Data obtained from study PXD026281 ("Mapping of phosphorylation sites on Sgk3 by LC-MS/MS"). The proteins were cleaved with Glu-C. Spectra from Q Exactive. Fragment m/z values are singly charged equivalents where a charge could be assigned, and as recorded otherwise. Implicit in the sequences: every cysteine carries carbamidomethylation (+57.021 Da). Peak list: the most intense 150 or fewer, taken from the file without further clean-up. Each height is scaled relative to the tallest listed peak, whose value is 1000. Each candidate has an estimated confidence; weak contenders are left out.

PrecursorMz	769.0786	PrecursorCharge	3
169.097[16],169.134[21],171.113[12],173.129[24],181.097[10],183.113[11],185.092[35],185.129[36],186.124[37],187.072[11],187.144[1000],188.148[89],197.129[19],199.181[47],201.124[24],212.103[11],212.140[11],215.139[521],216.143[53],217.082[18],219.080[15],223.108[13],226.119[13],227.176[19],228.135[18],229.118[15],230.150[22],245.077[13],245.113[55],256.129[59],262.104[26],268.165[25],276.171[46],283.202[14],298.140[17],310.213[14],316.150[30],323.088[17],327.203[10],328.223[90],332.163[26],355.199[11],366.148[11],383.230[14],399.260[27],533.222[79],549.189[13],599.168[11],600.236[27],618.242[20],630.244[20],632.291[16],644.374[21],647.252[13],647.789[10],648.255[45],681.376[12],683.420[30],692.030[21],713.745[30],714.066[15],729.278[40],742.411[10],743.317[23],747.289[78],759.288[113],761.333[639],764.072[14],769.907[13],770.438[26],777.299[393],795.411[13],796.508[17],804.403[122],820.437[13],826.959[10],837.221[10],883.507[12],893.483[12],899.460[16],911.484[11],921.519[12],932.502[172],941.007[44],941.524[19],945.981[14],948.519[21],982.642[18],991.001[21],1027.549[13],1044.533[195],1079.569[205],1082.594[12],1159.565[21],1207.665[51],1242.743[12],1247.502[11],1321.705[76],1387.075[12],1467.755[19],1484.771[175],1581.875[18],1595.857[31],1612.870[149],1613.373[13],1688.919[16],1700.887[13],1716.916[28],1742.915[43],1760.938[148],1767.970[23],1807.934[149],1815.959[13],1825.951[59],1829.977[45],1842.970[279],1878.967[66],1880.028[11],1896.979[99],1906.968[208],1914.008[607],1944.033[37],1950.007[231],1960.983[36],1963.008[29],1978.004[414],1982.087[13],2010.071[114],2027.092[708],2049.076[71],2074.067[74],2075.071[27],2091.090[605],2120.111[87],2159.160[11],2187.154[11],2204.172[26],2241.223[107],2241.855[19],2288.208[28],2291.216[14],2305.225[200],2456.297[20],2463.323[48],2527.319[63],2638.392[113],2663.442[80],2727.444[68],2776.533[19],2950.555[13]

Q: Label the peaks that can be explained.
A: 185.129 [internal-LA], 187.144 [a2], 188.148 [a2 iso1], 197.129 [b2-H2O], 199.181 [internal-LL-CO], 215.139 [b2], 216.143 [b2 iso1], 219.080 [internal-AM(+15.99)], 227.176 [internal-LL], 228.135 [internal-LN], 245.077 [y2-NH3], 262.104 [y2], 276.171 [internal-FK], 310.213 [b3-H2O], 328.223 [b3], 332.163 [internal-LAM(+15.99)], 366.148 [internal-AM(+15.99)F], 399.260 [b4], 644.374 [y5], 742.411 [b12-H2O++], 804.403 [y6], 932.502 [y7], 1079.569 [y8], 1207.665 [y9], 1321.705 [y10], 1467.755 [y11-NH3], 1484.771 [y11], 1612.870 [y12], 1742.915 [y13-NH3], 1842.970 [y14-CH4SO], 1906.968 [y14], 1914.008 [b15-NH3], 1960.983 [y15-NH3], 1978.004 [y15], 2027.092 [b16-NH3], 2074.067 [y16-NH3], 2075.071 [y16-NH3 iso1], 2091.090 [y16], 2187.154 [y17-NH3], 2204.172 [y17], 2305.225 [precursor]

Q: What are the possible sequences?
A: TLLAM(+15.99)FKYNKFKCRILNE, confident

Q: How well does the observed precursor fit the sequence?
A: Using the theoretical m/z of 769.0780, one obtains an error of +0.7 ppm.